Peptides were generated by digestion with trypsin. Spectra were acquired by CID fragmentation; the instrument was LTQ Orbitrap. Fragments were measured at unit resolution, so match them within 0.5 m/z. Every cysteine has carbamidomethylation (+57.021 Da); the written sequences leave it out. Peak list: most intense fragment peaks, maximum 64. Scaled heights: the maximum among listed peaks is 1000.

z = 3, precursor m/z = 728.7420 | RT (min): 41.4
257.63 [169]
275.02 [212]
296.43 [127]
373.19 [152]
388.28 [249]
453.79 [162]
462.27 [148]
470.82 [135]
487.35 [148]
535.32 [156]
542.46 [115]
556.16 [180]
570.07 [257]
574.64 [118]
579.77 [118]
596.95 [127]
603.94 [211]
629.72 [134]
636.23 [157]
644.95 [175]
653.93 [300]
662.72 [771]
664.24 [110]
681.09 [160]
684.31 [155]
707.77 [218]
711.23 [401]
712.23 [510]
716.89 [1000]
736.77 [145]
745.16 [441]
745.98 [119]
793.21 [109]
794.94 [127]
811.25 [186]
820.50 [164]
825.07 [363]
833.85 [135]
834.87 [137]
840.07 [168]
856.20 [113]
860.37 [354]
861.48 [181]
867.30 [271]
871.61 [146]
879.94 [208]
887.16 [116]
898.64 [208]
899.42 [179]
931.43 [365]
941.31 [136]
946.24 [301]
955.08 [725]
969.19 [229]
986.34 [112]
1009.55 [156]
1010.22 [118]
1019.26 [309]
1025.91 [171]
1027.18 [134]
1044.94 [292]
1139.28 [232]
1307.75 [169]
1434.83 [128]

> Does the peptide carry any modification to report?
None to report.

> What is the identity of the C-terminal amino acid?
The residue is lysine (K).

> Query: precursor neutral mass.
A neutral mass of 2183.204 Da follows from (m/z − 1.00728) × 3.

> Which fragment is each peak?
275.02 is y2, 388.28 is y3, 535.32 is y4, 745.16 is y6, 373.19 is y6^2, 860.37 is y7, 931.43 is y8, 579.77 is y10^2, 736.77 is y14^2, 879.94 is y18^2, 712.23 is b8, 811.25 is b9, 969.19 is b11, 570.07 is b13^2, 662.72 is b15^2, 825.07 is b18^2, 955.08 is b20^2, 1019.26 is b21^2, 793.21 is b9-18, 653.93 is b15-18^2, 711.23 is b16-18^2, 946.24 is b20-18^2, 745.98 is y6 M+1, 861.48 is y7 M+1

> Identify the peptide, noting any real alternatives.
QIALGGTAVGTGLNADPIFIQK
Estimated confidence: high, 99%

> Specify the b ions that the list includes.
b8, b9, b11, b13, b15, b18, b20 and b21.

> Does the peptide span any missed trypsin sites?
Zero missed sites.

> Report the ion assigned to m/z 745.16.
The m/z 745.16 peak is y6, meaning the last 6 residues (PIFIQK), charge 1+.